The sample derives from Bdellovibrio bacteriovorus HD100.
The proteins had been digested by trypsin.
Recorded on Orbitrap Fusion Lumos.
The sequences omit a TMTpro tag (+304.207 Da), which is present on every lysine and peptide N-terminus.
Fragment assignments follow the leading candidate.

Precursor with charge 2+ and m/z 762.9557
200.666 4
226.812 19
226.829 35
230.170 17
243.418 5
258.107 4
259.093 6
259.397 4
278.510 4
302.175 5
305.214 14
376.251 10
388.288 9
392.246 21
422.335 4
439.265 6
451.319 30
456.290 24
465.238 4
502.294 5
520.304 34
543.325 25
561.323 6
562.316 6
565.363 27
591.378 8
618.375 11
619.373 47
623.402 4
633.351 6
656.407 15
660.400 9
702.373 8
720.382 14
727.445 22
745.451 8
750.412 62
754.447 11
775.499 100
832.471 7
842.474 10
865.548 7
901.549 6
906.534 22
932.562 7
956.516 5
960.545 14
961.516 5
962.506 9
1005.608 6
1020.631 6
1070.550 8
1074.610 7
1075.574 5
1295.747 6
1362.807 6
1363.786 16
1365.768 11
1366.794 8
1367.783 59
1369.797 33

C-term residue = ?
K, lysine.

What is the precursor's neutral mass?
In daltons, 1523.897, from (m/z − 1.00728) × 2.

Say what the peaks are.
775.50: y4; 750.41: b4; 619.37: b3; 520.30: b2; 451.32: y1; 565.36: y2; 906.53: y5; 392.25: b1; 305.21: intact tag; 960.55: b6; 754.45: precursor-NH3 2+; 591.38: a3; 1005.61: y6; 502.29: b2-H2O

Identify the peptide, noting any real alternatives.
SQVMPINK
Est. probability: 0.99

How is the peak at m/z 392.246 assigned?
The ion b1 gives the peak at m/z 392.246; it corresponds to the first residue (S), charge 1+.

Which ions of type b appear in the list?
b1, b2, b3, b4 and b6.

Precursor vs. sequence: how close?
Calculated m/z 762.9568 implies an error of -1.5 ppm.

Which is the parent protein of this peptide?
Dual-specificity RNA methyltransferase RlmN (rlmN, Q6MPV7), residues 248 to 255.